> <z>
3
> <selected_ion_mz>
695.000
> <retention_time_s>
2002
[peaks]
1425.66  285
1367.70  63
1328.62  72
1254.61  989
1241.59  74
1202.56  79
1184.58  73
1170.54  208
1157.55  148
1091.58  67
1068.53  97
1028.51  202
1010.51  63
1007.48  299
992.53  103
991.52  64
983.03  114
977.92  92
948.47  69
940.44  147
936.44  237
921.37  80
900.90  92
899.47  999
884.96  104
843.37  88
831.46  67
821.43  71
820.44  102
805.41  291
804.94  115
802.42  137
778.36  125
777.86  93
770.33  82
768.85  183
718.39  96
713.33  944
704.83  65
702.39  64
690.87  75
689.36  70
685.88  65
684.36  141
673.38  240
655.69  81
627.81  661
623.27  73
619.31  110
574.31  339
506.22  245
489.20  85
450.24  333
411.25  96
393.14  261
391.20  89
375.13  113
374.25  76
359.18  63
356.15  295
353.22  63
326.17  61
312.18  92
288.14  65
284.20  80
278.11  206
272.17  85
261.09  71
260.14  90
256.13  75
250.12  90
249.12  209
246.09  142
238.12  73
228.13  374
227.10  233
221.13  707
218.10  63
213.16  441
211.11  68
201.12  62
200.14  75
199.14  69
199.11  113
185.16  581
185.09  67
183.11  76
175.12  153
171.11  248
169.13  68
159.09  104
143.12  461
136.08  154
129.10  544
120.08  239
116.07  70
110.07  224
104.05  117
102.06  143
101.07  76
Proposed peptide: GILNMEPSAYAMCQAEARK [99%]
Elemental formula: C87H143N25O28S3 | Calculated monoisotopic mass: 2081.9697 Da | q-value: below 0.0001 | Observed mass: 2081.978 Da | Order taken from the database: G1-I2, Q14-E16, A17-K19
Matched peaks:
  713.33 y13++
  129.10 y1-H2O
  143.12 a2
  1007.48 y9
  805.41 y7
  1425.66 y13
  171.11 b2
  936.44 y8
  1170.54 y10
  768.85 y14-H2O++
  136.08 immonium Y
  102.06 immonium E
  778.36 y14++ isotope
  104.05 immonium M
  375.13 int NME
  777.86 y14++
  843.37 y15++
  284.20 b3
  374.25 y3
  101.07 immonium Q
  256.13 int PSA
  1241.59 y11
  238.12 int PSA-H2O
  1328.62 y12
  704.83 y13-NH3++
  702.39 y6
  359.18 int LNM
Likely co-fragmented peptide: LVINYDLPEEPEVYVHR (3+, m/z 695.70): y1 175.12, b2 213.16, y2 312.18, y3 411.25, y4 574.31, y5 673.38, y6 802.42, y7 899.47, y8 1028.51, y9 1157.55, y10 1254.61, y11 1367.70

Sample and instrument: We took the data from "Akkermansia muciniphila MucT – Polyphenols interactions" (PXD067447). Taxonomy: Akkermansia muciniphila ATCC BAA-835. Sample conditions: strain: MucT (ATCC BAA-835); material: cells; medium: basal medium; treatment: vehicle control; time: 12 h. Protease: trypsin. Instrument: Orbitrap Exploris 480; fragmentation: HCD.